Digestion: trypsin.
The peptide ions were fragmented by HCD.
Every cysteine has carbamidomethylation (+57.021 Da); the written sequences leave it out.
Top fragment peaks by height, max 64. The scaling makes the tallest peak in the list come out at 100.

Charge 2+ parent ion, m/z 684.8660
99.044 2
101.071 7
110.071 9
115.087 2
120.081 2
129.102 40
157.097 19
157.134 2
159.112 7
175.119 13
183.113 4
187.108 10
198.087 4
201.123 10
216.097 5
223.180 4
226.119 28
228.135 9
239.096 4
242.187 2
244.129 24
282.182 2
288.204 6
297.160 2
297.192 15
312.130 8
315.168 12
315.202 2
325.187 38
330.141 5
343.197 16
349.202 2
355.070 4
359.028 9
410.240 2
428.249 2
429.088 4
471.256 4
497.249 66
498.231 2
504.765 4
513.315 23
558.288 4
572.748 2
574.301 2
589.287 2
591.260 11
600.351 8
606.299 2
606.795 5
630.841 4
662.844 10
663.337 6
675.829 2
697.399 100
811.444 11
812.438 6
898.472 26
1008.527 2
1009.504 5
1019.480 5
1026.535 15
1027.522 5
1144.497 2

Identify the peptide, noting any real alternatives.
[+43.0058]-LSVQSNPSPQLR - secure

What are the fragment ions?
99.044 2 ?
101.071 7 imm(Q)
110.071 9 ?
115.087 2 ?
120.081 2 ?
129.102 40 a1
157.097 19 b1
157.134 2 ?
159.112 7 int SV-CO
175.119 13 y1
183.113 4 ?
187.108 10 int SV
198.087 4 int QS-H2O
201.123 10 ?
216.097 5 int QS
223.180 4 ?
226.119 28 b2-H2O
228.135 9 int VQ
239.096 4 ?
242.187 2 ?
244.129 24 b2
282.182 2 ?
288.204 6 y2
297.160 2 ?
297.192 15 ?
312.130 8 int QSN-H2O
315.168 12 int SVQ
315.202 2 a3
325.187 38 b3-H2O
330.141 5 int QSN
343.197 16 b3
349.202 2 y6++
355.070 4 ?
359.028 9 ?
410.240 2 ?
428.249 2 ?
429.088 4 ?
471.256 4 b4
497.249 66 ?
498.231 2 ?
504.765 4 y9-H2O++
513.315 23 y4
558.288 4 b5
572.748 2 ?
574.301 2 ?
589.287 2 ?
591.260 11 ?
600.351 8 y5
606.299 2 ?
606.795 5 ?
630.841 4 ?
662.844 10 ?
663.337 6 ?
675.829 2 ?
697.399 100 y6
811.444 11 y7
812.438 6 ?
898.472 26 y8
1008.527 2 y9-H2O
1009.504 5 y9-NH3
1019.480 5 ?
1026.535 15 y9
1027.522 5 ?
1144.497 2 ?

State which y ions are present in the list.
y1, y2, y4, y5, y6, y7, y8 and y9.